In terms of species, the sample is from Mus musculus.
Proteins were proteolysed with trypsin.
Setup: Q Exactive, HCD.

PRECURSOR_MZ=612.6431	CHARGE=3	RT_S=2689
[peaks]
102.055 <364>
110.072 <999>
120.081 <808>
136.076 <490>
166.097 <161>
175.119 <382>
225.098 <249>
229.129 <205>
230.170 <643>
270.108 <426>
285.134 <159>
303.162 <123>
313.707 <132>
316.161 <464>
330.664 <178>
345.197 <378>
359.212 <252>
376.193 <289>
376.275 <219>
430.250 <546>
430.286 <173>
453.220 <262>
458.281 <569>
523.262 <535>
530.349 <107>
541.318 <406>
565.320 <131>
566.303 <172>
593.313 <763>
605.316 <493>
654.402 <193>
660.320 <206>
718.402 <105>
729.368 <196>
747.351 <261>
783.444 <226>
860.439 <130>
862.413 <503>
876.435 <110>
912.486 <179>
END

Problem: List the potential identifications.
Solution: [TMT6plex]-DIM[Oxidation]IEELSHFSNR
Estimated probability: 99%

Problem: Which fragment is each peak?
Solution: 102.06 = Imm-E; 110.07 = Imm-H; 120.08 = Imm-F; 175.12 = y1; 225.10 = internal SH; 230.17 = tag ion; 285.13 = internal HF; 330.66 = y5^2; 345.20 = b1; 376.19 = y3; 430.29 = a2; 458.28 = b2; 523.26 = y4; 541.32 = b3-CH4SO; 605.32 = b3; 654.40 = b4-CH4SO; 660.32 = y5; 718.40 = b4; 747.35 = y6; 783.44 = b5-CH4SO; 860.44 = y7; 912.49 = b6-CH4SO

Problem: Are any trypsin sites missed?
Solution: No site was missed.

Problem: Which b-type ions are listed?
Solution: b1, b2, b3 and b4.